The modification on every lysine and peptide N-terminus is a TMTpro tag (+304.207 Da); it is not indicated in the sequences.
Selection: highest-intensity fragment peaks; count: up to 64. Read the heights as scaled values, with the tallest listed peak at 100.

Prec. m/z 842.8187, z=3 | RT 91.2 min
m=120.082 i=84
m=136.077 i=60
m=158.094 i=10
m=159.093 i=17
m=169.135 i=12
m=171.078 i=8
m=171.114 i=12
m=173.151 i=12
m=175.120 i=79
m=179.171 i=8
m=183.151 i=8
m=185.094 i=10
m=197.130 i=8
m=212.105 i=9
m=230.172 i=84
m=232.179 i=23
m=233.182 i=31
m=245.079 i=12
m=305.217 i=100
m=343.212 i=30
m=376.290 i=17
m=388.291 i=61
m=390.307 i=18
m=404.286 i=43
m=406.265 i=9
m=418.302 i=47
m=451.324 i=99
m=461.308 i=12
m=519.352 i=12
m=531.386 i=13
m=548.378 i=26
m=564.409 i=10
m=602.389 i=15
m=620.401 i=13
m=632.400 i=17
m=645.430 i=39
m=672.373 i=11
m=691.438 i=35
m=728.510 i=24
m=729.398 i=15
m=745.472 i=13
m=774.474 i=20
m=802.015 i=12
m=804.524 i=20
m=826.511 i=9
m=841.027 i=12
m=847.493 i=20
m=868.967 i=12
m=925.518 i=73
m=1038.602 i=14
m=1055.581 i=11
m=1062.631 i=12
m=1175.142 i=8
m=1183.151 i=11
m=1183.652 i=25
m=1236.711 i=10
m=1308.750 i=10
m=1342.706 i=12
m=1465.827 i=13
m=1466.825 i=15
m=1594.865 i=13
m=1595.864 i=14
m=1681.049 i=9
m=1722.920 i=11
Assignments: y1-NH3 at 158.094, imm. W at 159.093, y1 at 175.120, intact tag at 305.217, a1 at 390.307, b1 at 418.302, b2 at 519.352, b3-H2O at 602.389, b3 at 620.401, b4 at 691.438, b5 at 804.524, y7 at 1236.711, y10 at 1465.827, y10 13C at 1466.825, y11 at 1594.865, y11 13C at 1595.864, y12 at 1722.920
Assignment: LTTALQESAASVEQWKR 0.99
Modified residues: only the fixed ones
Mass error: +9.6 ppm
Cleavages seen: 9 of 16
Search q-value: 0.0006

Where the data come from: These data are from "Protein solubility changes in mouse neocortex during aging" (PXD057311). The sample was sourced from Mus musculus. The sample: run type: fraction series; material: neocortex; fraction: basic pH fraction 20. The enzyme used for digestion was trypsin. Fragmentation was carried out by HCD, with Orbitrap Exploris 480 as the instrument.